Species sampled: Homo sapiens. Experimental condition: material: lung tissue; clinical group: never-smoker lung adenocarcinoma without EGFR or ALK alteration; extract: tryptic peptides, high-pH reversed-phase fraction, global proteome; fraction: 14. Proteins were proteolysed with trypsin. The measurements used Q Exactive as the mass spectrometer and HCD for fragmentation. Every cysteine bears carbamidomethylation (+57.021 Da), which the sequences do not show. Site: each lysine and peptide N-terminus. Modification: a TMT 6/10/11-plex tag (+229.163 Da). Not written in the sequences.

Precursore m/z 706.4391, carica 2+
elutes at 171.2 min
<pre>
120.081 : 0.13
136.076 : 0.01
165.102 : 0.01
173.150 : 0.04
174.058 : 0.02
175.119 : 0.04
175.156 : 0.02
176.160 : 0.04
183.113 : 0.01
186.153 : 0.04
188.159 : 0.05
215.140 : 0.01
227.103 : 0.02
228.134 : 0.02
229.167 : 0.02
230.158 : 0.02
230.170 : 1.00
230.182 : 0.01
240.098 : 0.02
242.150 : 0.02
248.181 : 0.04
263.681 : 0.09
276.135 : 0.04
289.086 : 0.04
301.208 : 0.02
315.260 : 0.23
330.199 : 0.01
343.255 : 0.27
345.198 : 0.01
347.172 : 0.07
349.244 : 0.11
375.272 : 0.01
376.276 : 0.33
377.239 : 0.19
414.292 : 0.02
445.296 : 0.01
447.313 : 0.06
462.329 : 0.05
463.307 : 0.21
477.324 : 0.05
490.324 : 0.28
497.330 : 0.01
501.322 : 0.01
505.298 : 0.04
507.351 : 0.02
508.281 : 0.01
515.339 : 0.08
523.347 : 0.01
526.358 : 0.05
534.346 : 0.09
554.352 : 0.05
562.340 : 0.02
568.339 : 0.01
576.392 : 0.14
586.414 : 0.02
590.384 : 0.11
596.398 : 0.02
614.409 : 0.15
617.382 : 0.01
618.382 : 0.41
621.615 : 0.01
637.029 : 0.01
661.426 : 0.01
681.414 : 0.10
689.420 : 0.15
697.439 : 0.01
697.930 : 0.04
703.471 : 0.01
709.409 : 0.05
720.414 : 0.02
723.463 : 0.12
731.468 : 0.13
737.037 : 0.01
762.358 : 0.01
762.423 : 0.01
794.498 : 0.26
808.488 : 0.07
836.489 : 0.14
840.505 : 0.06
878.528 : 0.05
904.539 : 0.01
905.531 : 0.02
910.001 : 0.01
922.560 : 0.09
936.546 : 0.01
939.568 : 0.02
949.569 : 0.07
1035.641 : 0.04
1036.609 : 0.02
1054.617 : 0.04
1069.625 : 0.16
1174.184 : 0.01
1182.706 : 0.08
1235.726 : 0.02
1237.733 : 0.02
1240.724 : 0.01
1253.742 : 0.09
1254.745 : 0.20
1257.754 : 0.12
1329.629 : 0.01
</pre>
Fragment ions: 376.276 is y1 | 463.307 is y2 | 576.392 is y3 | 723.463 is y4 | 794.498 is y5 | 922.560 is y6 | 1069.625 is y7 | 343.255 is b1 | 490.324 is b2 | 618.382 is b3 | 689.420 is b4 | 836.489 is b5 | 949.569 is b6 | 1036.609 is b7 | 445.296 is y2-H2O | 904.539 is y6-H2O | 905.531 is y6-NH3 | 315.260 is a1 | 462.329 is a2 | 590.384 is a3 | 661.426 is a4 | 808.488 is a5 | 697.439 is p-H2O++ | 697.930 is p-NH3++ | 276.135 is internal FQ | 347.172 is internal FQA | 120.081 is imm(F) | 230.170 is whole tag
Candidate sequences:
* IFQAFLSK: 99%
PTMs: only the fixed ones
Precursor mass error: -0.3 ppm
Matched intensity: 61%
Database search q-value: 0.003
Species: Homo sapiens
Residues the ladder does not order: none